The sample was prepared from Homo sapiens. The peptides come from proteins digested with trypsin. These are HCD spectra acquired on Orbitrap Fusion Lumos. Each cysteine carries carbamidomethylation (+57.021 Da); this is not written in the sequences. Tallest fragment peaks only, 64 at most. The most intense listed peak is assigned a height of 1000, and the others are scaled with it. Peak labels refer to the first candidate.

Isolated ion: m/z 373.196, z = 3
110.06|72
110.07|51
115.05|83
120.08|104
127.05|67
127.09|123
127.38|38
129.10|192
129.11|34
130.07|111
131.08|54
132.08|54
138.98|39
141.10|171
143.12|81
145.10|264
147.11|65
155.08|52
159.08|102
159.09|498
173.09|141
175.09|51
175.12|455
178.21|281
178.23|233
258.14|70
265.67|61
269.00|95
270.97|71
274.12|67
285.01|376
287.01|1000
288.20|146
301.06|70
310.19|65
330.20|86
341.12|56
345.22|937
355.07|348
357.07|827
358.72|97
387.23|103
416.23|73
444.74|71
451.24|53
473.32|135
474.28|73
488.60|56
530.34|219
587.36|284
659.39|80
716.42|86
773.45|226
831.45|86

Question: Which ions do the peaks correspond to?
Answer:
y1 175.12
y2 288.20
y3 345.22
y4 587.36
y5 773.45
y5²⁺ 387.23
y6²⁺ 444.74
b2 173.09
b2-H2O 155.08
a2 145.10
immonium W 159.09

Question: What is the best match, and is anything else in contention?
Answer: ATGDWK[+114.0429]GLR
P(correct): 0.99